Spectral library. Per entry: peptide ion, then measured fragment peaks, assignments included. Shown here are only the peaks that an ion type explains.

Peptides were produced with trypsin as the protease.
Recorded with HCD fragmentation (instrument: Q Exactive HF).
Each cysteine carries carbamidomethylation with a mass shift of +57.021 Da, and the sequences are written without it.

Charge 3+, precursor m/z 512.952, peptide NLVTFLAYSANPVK
120.081	87	imm(F)
129.102	35	y1-H2O+
130.086	18	y1-NH3+
136.075	100	imm(Y)
147.112	28	y1+
157.133	13	int. LA-CO
169.133	9	int. PV-CO
173.128	7	int. VT-CO
183.112	11	int. VT-H2O
185.128	9	int. LA
197.127	9	int. PV
200.139	36	a2+
201.122	21	int. VT
228.134	14	b2+
343.233	20	y3+
457.274	7	y4+
528.311	7	y5+
615.343	23	y6+
778.409	15	y7+
849.438	8	y8+
Assignment confidence: 99%

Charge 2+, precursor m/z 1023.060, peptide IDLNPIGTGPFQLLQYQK
101.071	21	imm(Q)
120.081	32	imm(F)
129.102	39	y1-H2O+
136.075	37	imm(Y)
147.113	31	y1+
183.149	95	int. PI-CO
201.123	45	a2+
211.144	40	int. PI
228.134	47	int. LN
229.118	100	b2+
257.159	20	y2-H2O+
258.144	30	y2-NH3+
268.165	24	int. PIG
275.171	24	y2+
325.186	26	int. LNP
342.202	33	b3+
343.161	33	int. DLN
438.231	39	y3+
456.243	27	b4+
536.270	24	b5-NH3+
549.265	20	y4-NH3+
553.299	19	b5+
566.292	41	y4+
679.377	36	y5+
792.463	18	y6+
795.436	31	y14++
1164.636	31	y9+
1221.657	44	y10+
1322.698	19	y11+
1379.727	55	y12+
1589.864	30	y14+
Assignment confidence: 90%

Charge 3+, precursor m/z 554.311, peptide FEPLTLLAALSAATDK
102.055	14	imm(E)
115.086	10	int. AA-CO
120.081	100	imm(F)
129.102	29	y1-H2O+
130.086	10	y1-NH3+
143.082	9	int. AA
147.113	22	y1+
157.133	23	int. LA-CO
159.076	15	int. SA
183.149	29	int. PL-CO
185.128	17	int. LA
201.123	10	int. LS
211.144	24	int. PL
215.138	10	int. LT
244.129	9	y2-H2O+
249.122	51	a2+
262.139	24	y2+
277.117	29	b2+
294.180	39	int. PLT-H2O
312.191	26	int. PLT
363.186	31	y3+
425.275	14	int. PLTL
434.224	21	y4+
505.261	28	y5+
538.360	10	int. PLTLL
570.292	9	b5-H2O+
588.300	9	b5+
592.292	76	y6+
683.375	22	b6-H2O+
701.383	25	b6+
705.376	32	y7+
776.410	29	y8+
814.464	10	b7+
847.448	25	y9+
Assignment confidence: 99%